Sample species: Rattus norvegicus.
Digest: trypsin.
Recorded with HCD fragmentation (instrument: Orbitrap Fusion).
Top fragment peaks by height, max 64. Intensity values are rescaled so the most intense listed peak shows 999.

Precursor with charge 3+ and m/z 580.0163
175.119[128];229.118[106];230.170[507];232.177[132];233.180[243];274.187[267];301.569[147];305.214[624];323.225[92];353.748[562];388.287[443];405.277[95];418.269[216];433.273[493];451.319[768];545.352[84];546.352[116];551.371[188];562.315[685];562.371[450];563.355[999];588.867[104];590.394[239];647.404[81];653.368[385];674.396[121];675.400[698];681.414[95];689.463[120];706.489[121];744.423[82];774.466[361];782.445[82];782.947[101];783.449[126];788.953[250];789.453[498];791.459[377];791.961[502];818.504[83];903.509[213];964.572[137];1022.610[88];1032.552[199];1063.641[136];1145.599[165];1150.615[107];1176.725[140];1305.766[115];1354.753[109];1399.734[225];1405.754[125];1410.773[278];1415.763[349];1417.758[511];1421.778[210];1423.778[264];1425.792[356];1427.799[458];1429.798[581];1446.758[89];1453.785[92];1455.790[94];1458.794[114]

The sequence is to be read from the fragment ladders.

A precursor at m/z 580.0163 with charge 3+ means a neutral mass of 1737.027 Da.

Take water plus a proton (19.018) as the start and read the y series from the C-terminus:
y1 451.319: +432.301 = K(+304.21)
y3 706.489: +255.170 = maybe R + V; order not shown
y5 964.572: +258.083 = tentatively E + E
y6 1063.641: +99.069 = V
y7 1176.725: +113.084 = L/I
y8 1305.766: +129.041 = E
Last y ion to whole peptide (MH+): 432.27 = Q with the terminal +304.21

b series (read from the N-terminus; start 1.007, a proton):
b1 433.273: +432.266 = Q with the terminal +304.21
b2 562.315: +129.042 = E
b3 675.400: +113.085 = L/I
b4 774.466: +99.066 = V
b5 903.509: +129.043 = E
b6 1032.552: +129.043 = E
Spacing between the final b ion and MH+ minus water: 687.47 = a stretch that the mass alone does not identify

So far the sequence reads (tmtpro)-QELVEE<255.170>K(tmtpro), with masses in place of the unread parts. L is written for L/I.

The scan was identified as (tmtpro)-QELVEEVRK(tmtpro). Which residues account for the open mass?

VR weighs 255.170, for the gap of 255.170.
Whole peptide: calculated 1737.028 Da, measured 1737.027.

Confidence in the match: 0.99
Fragment matches: 305.214 (intact tag), 353.748 (y3(2+)), 405.277 (a1), 418.269 (y4(2+)), 433.273 (b1), 451.319 (y1), 562.315 (b2), 588.867 (y7(2+)), 590.394 (y2-NH3), 647.404 (a3), 675.400 (b3), 689.463 (y3-NH3), 706.489 (y3), 774.466 (b4), 818.504 (y4-NH3), 903.509 (b5), 964.572 (y5), 1032.552 (b6), 1063.641 (y6), 1176.725 (y7), 1305.766 (y8)